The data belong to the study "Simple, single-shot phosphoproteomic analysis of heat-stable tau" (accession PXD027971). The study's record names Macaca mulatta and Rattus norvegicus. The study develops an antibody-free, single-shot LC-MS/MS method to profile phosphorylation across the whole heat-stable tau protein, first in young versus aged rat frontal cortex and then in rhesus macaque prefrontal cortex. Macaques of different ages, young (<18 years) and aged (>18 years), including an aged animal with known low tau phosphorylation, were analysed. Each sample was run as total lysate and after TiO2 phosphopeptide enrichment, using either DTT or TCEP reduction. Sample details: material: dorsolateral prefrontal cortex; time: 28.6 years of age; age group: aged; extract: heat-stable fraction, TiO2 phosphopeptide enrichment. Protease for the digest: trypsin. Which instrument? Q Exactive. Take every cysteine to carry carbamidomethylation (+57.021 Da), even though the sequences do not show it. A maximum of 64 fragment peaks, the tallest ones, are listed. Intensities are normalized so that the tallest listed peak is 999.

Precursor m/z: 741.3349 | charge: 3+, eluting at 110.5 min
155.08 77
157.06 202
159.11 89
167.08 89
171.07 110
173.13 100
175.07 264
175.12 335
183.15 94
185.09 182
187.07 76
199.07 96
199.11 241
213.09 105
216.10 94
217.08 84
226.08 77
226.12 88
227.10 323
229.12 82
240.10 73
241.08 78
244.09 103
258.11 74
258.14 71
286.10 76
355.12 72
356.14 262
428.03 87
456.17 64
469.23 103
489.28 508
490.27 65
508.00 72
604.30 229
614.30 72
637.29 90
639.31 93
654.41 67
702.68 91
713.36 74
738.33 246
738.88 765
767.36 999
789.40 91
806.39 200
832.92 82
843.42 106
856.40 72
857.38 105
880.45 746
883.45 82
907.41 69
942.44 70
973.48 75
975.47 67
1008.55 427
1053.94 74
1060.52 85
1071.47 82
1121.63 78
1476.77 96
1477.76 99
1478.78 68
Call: SSS(+79.97)DTSTPEELKIYDSNLR
Est. probability: 75%
Alternative assignments: SS(+79.97)SDTSTPEELKIYDSNLR, probability 10%; S(+79.97)SSDTSTPEELKIYDSNLR, probability 5%; SSSDT(+79.97)STPEELKIYDSNLR, probability 5%
Fragment matches (top candidate): y6 (767.36), y12(2+) (738.88), y7 (880.45), y4 (489.28), y8 (1008.55), y1 (175.12), internal PE (227.10), b2 (175.07), internal PEE (356.14), internal TP (199.11), y5 (604.30), b2-H2O (157.06), internal PEEL (469.23), b3-H3PO4 (244.09), internal DT-H2O (199.07), y12 (1476.77), y13(2+) (789.40), internal DT (217.08), y15(2+) (883.45), y14(2+) (832.92), y9 (1121.63), b18-H3PO4(2+) (975.47)